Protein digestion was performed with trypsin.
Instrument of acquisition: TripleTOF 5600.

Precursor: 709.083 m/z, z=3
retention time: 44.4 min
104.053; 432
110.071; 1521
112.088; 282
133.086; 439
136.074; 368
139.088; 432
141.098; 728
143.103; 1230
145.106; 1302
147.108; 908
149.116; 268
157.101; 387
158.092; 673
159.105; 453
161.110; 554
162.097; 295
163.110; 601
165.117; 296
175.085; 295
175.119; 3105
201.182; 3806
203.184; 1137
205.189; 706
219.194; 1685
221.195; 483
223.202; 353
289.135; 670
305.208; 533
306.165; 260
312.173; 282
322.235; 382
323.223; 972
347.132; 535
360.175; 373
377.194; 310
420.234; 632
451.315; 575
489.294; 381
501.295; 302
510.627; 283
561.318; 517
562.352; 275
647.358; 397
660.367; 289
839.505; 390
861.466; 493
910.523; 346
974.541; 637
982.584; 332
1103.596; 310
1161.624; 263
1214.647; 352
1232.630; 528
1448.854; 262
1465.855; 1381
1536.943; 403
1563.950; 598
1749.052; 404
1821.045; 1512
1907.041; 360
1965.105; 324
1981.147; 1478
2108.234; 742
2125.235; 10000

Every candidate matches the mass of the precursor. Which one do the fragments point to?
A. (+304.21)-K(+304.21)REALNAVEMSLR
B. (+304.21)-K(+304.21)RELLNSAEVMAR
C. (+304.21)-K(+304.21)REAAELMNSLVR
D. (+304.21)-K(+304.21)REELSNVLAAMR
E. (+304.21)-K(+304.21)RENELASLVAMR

D

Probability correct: 99%
Fragment matches:
y1+: 175.12
y2+: 306.17
y3+: 377.19
y5+: 561.32
y8+: 861.47
y9+: 974.54
y10+: 1103.60
y11+: 1232.63
b7+: 1465.86
b9++: 839.51
b10+: 1749.05
y1-NH3+: 158.09
y2-NH3+: 289.14
y3-NH3+: 360.18
b7-NH3+: 1448.85
parent+: 2125.24
immonium M: 104.05
immonium R-NH3: 112.09